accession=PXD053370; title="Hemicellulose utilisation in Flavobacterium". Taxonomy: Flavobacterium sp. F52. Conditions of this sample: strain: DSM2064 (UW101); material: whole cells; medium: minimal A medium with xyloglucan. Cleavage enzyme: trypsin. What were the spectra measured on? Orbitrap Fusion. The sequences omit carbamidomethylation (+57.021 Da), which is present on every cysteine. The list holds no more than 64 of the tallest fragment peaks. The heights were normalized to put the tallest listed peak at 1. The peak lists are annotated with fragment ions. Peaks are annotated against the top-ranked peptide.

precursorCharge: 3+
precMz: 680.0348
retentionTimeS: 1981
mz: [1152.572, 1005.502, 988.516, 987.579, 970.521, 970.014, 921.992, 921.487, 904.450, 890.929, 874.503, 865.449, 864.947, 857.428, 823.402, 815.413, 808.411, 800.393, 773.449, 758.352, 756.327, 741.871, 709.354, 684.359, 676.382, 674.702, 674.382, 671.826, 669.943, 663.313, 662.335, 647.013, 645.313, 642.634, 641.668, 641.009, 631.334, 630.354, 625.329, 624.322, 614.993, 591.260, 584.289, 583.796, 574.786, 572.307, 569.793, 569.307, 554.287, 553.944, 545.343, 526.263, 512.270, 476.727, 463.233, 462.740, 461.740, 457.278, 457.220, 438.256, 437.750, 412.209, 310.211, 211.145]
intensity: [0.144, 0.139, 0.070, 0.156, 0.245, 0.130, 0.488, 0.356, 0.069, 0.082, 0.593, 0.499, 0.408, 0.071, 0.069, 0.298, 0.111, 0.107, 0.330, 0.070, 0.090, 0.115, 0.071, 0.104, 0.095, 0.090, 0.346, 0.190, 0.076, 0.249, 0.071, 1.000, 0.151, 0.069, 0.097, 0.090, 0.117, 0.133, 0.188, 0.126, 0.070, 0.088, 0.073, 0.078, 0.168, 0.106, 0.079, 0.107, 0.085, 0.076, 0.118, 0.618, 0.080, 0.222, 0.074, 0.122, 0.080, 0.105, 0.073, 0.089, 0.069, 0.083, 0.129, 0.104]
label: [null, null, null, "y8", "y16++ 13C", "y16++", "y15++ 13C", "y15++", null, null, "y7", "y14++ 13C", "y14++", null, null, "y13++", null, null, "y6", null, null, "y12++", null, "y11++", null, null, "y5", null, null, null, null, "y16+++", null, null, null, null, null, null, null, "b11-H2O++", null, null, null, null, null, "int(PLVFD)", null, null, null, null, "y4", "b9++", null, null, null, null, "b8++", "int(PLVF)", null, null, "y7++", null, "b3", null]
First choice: VPLVFDHNEITVEEIKR (confidence 99%)
Molecular formula: C92H148N24O28
Calculated mass: 2037.0895 Da
Error: -3.4 ppm
Bonds covered: 12 of 16
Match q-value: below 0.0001
Neutral mass: 2037.083 Da
Residues the ladder does not order: H7-N8, E14-R17